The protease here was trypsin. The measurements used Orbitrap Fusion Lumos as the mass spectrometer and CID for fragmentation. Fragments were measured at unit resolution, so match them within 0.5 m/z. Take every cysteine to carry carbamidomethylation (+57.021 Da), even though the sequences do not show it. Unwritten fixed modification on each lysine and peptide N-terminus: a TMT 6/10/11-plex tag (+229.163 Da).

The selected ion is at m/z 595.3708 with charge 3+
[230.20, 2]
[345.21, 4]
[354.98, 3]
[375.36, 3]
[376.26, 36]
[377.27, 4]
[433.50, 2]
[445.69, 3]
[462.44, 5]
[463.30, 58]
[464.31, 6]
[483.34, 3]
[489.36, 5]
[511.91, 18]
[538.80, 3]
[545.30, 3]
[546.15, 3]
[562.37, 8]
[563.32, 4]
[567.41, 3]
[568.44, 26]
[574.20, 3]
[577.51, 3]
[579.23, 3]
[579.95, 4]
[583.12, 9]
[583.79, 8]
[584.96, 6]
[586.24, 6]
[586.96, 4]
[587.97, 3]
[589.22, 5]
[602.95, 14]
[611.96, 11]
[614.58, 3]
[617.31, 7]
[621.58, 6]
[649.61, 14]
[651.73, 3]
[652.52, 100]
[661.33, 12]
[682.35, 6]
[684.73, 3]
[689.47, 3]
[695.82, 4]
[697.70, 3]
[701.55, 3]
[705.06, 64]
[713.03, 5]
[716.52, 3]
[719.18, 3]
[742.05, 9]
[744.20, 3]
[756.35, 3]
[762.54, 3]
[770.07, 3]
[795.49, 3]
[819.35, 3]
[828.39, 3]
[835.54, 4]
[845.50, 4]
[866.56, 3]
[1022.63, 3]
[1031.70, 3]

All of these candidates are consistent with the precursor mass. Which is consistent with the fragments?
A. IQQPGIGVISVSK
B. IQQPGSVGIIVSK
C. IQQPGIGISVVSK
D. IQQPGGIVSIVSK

A: IQQPGIGVISVSK. For the b and y ions, the match counts are 9 for A, 6 for B, 7 for C and 7 for D.

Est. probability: 99%
Explained peaks:
y1 376.26
y1 13C 377.27
y2 463.30
y2 13C 464.31
b8++ 511.91
y3 562.37
y3 13C 563.32
b9++ 568.44
b10-H2O++ 602.95
b10++ 611.96
y4 649.61
b11-H2O++ 652.52
b11++ 661.33
b12++ 705.06
y5 762.54
b6 866.56
b8 1022.63
y8 1031.70